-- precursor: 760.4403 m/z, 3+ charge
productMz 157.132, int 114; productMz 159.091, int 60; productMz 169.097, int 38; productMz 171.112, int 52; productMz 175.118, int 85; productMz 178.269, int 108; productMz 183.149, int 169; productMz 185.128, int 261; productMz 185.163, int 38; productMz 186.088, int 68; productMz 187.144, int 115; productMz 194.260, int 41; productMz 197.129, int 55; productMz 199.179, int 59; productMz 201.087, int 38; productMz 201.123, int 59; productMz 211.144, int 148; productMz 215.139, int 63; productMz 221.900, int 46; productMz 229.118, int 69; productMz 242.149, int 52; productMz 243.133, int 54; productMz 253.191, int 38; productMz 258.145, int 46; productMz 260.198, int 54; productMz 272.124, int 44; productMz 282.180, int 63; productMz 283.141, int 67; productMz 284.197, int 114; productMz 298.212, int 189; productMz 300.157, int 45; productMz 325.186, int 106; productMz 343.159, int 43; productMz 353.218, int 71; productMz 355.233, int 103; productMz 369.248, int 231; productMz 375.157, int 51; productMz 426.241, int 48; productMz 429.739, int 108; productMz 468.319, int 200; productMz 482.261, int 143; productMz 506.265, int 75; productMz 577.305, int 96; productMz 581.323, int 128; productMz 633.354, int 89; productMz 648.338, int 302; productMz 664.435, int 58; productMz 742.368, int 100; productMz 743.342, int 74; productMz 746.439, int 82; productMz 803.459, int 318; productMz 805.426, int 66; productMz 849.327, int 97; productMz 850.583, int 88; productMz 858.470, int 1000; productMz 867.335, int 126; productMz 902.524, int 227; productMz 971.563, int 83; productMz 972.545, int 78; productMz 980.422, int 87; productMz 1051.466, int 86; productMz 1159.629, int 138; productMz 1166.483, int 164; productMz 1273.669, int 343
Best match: AIIAVITNPINSTLPIAAEVMK, 99%
Modifications: none
Molecular formula: C103H179N25O30S
Monoisotopic mass: 2278.2970 Da
Mass error: +0.9 ppm
Matched intensity: 61%
Bond coverage: 11 of 21
Order not shown by the fragments: A1-I2, I6-I10, S12-T13, P15-I16, E19-K22
Fragment matches:
productMz 157.132, int 114, annotation a2; productMz 159.091, int 60, annotation ?; productMz 169.097, int 38, annotation ?; productMz 171.112, int 52, annotation int. AV; productMz 175.118, int 85, annotation ?; productMz 178.269, int 108, annotation ?; productMz 183.149, int 169, annotation int. PI-28; productMz 185.128, int 261, annotation b2; productMz 185.163, int 38, annotation ?; productMz 186.088, int 68, annotation ?; productMz 187.144, int 115, annotation int. IT-28; productMz 194.260, int 41, annotation ?; productMz 197.129, int 55, annotation int. IT-18; productMz 199.179, int 59, annotation ?; productMz 201.087, int 38, annotation int. AE; productMz 201.123, int 59, annotation int. EV-28; productMz 211.144, int 148, annotation int. PI; productMz 215.139, int 63, annotation int. IT; productMz 221.900, int 46, annotation ?; productMz 229.118, int 69, annotation int. EV; productMz 242.149, int 52, annotation ?; productMz 243.133, int 54, annotation ?; productMz 253.191, int 38, annotation ?; productMz 258.145, int 46, annotation ?; productMz 260.198, int 54, annotation ?; productMz 272.124, int 44, annotation int. AAE; productMz 282.180, int 63, annotation int. PIA; productMz 283.141, int 67, annotation ?; productMz 284.197, int 114, annotation int. IAV; productMz 298.212, int 189, annotation b3; productMz 300.157, int 45, annotation int. AEV; productMz 325.186, int 106, annotation int. NPI; productMz 343.159, int 43, annotation ?; productMz 353.218, int 71, annotation int. PIAA; productMz 355.233, int 103, annotation ?; productMz 369.248, int 231, annotation b4; productMz 375.157, int 51, annotation ?; productMz 426.241, int 48, annotation ?; productMz 429.739, int 108, annotation y8^2; productMz 468.319, int 200, annotation b5; productMz 482.261, int 143, annotation int. PIAAE; productMz 506.265, int 75, annotation y4; productMz 577.305, int 96, annotation y5; productMz 581.323, int 128, annotation ?; productMz 633.354, int 89, annotation ?; productMz 648.338, int 302, annotation y6; productMz 664.435, int 58, annotation b7-18; productMz 742.368, int 100, annotation ?; productMz 743.342, int 74, annotation ?; productMz 746.439, int 82, annotation ?; productMz 803.459, int 318, annotation ?; productMz 805.426, int 66, annotation ?; productMz 849.327, int 97, annotation ?; productMz 850.583, int 88, annotation ?; productMz 858.470, int 1000, annotation y8; productMz 867.335, int 126, annotation ?; productMz 902.524, int 227, annotation ?; productMz 971.563, int 83, annotation y9; productMz 972.545, int 78, annotation ?; productMz 980.422, int 87, annotation ?; productMz 1051.466, int 86, annotation ?; productMz 1159.629, int 138, annotation y11; productMz 1166.483, int 164, annotation ?; productMz 1273.669, int 343, annotation y12

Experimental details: Recorded for this sample: organism: Cuerna striata; material: spermatostyles (pooled from several males); extract: SDS-PAGE gel slice, in-gel tryptic digest; fraction: gel slice 4. Digestion protease: trypsin. The spectra were recorded on Orbitrap Fusion Lumos.